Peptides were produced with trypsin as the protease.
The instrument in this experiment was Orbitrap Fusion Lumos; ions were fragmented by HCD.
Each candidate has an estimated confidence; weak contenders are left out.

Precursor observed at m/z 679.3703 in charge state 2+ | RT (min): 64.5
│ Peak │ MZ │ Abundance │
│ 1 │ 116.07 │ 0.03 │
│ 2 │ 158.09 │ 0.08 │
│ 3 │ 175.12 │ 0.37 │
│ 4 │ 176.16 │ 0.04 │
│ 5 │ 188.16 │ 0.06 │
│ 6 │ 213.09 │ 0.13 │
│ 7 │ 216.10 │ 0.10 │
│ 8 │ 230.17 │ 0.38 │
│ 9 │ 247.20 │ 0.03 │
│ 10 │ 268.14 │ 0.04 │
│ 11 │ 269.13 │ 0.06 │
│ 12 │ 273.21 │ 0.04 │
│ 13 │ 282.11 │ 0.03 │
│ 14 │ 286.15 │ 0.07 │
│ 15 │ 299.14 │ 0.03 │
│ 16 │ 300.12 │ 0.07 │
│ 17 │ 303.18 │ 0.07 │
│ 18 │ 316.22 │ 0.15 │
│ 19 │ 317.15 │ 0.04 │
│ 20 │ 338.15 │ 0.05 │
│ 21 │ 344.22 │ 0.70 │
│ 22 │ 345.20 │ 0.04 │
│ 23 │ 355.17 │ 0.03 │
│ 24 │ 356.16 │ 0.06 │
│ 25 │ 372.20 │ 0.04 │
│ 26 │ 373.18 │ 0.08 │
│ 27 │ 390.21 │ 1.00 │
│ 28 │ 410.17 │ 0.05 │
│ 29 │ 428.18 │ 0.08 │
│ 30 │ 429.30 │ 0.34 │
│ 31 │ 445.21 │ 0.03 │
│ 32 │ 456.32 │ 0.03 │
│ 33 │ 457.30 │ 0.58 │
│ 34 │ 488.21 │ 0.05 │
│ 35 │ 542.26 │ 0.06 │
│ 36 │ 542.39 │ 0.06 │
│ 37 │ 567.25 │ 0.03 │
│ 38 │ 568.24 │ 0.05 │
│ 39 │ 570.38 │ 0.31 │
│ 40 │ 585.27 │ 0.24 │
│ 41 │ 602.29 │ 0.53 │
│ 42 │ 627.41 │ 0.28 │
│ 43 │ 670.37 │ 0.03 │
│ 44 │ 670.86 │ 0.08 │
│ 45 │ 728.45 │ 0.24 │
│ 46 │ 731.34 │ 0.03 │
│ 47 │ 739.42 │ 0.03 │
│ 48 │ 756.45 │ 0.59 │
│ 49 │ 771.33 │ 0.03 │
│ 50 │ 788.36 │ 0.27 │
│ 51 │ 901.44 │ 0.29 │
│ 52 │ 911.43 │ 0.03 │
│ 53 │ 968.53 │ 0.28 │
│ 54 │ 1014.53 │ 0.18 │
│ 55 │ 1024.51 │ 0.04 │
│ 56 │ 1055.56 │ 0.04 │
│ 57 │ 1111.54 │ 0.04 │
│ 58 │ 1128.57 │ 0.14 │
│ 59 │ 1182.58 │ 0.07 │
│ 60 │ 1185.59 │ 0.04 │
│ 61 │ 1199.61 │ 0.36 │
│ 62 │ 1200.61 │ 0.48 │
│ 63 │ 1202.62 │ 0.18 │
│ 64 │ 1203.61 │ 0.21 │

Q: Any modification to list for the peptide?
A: Yes. On the peptide: a TMT 6/10/11-plex tag on the N-terminus.

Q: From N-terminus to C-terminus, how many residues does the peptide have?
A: 10 amino acid residues.

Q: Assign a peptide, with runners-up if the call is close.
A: {"[+229.1629]-NIIGEPDSQR": "99%"}

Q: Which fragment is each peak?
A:
mz,ion
175.12,y1
303.18,y2
390.21,y3
602.29,y5
731.34,y6
788.36,y7
901.44,y8
1014.53,y9
344.22,b1
457.30,b2
570.38,b3
627.41,b4
756.45,b5
968.53,b7
1055.56,b8
158.09,y1-NH3
286.15,y2-NH3
372.20,y3-H2O
373.18,y3-NH3
488.21,y4-NH3
585.27,y5-NH3
771.33,y7-NH3
739.42,b5-NH3
316.22,a1
429.30,a2
542.39,a3
728.45,a5
670.37,precursor-H2O²⁺
670.86,precursor-NH3²⁺
213.09,int. PD
216.10,int. SQ
282.11,int. PDS-H2O
300.12,int. PDS
428.18,int. PDSQ
230.17,tag ion

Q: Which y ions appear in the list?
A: y1, y2, y3, y5, y6, y7, y8 and y9.

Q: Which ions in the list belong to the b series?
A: b1, b2, b3, b4, b5, b7 and b8.